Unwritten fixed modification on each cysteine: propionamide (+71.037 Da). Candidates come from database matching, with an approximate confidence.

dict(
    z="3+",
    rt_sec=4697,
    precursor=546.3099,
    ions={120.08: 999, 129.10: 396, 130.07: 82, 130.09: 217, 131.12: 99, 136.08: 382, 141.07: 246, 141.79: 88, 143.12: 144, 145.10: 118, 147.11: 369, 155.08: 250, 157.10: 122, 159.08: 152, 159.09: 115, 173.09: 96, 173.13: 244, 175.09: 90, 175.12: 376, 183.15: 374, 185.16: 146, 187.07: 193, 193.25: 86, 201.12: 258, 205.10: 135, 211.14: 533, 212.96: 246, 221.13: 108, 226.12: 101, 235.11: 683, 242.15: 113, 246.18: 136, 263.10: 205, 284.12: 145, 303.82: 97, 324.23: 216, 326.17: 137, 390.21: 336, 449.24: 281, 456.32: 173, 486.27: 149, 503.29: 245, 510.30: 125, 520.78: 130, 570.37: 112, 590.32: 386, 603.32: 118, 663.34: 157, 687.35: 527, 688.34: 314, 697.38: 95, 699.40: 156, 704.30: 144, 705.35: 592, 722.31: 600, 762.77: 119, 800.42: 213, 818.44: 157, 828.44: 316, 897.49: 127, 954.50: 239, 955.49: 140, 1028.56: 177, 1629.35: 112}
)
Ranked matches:
  ADPIIVSLEENPLVK	good
Modified residues: none | Theoretical neutral mass: 1635.9083 Da | Precursor mass error: -0.3 ppm | Bond coverage: 9 of 14 | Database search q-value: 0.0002 | Protein: Sodium/myo-inositol cotransporter 2 (SLC5A11, Q3ZC26) | Protein's organism: Bos taurus | Precursor neutral mass: 1635.908 Da | Stretches of unproven order: A1-D2, I4-V6, S7-L8, P12-L13
Assigned peaks: 147.11 -> y1, 246.18 -> y2, 456.32 -> y4, 570.37 -> y5, 699.40 -> y6, 828.44 -> y7, 1028.56 -> y9, 187.07 -> b2, 284.12 -> b3, 129.10 -> y1-H2O, 130.09 -> y1-NH3, 159.08 -> a2

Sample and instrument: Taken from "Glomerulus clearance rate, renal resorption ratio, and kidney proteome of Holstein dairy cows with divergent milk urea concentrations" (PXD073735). The analysed material came from Bos taurus. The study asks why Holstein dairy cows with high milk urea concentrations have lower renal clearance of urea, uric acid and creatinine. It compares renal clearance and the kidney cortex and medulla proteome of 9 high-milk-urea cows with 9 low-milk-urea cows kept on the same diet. Conditions of this sample: strain: German Holstein; material: kidney cortex and medulla; medium: total mixed ration, 15% crude protein. Proteins were cut into peptides with trypsin. Data acquired on Q Exactive HF.